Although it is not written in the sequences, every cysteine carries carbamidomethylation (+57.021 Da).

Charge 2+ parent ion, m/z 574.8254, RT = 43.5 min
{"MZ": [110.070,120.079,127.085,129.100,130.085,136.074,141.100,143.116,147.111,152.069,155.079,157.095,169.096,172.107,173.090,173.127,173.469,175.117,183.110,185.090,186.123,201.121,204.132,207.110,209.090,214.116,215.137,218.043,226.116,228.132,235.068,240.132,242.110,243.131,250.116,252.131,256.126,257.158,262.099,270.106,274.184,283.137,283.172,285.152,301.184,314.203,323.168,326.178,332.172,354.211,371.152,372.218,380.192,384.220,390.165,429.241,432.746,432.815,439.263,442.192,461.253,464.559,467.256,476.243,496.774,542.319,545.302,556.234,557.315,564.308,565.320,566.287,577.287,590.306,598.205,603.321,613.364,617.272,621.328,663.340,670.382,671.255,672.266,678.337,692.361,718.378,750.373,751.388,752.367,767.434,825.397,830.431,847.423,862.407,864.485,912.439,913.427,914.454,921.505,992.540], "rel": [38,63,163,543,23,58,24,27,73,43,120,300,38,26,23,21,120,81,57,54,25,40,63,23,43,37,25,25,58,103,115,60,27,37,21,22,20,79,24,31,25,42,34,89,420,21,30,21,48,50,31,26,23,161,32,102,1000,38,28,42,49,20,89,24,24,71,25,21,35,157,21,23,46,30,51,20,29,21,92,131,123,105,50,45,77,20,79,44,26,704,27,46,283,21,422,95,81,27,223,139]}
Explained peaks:
127.085 → int(GP-CO)
129.100 → a2
130.085 → y1-NH3
141.100 → int(AP-CO)
147.111 → y1
155.079 → int(GP)
157.095 → b2
169.096 → int(AP)
186.123 → y2-H2O
204.132 → y2
226.116 → int(AGP)
228.132 → b3
252.131 → int(GPP)
257.158 → a4
283.137 → int(GAPG)
283.172 → y3-H2O
285.152 → b4
301.184 → y3
323.168 → int(AGPP)
354.211 → y4-H2O
372.218 → y4
384.220 → y9 2+
429.241 → y5
432.746 → y10 2+
461.253 → y11 2+
467.256 → int(PGALGA)
496.774 → y12 2+
542.319 → y6
613.364 → y7
670.382 → y8
767.434 → y9
864.485 → y10
921.505 → y11
992.540 → y12
Likeliest peptide: GVAGPPGALGAPGK
Certainty: 99%
Modified residues: none | Theoretical neutral mass: 1147.6350 Da | Share of listed intensity explained: 63% | Stretches of unproven order: G1-V2

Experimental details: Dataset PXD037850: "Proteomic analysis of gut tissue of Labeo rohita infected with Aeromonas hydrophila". Origin (species): Labeo rohita. Proteolysis was carried out with trypsin. Fragmentation by HCD; spectra measured on Orbitrap Fusion.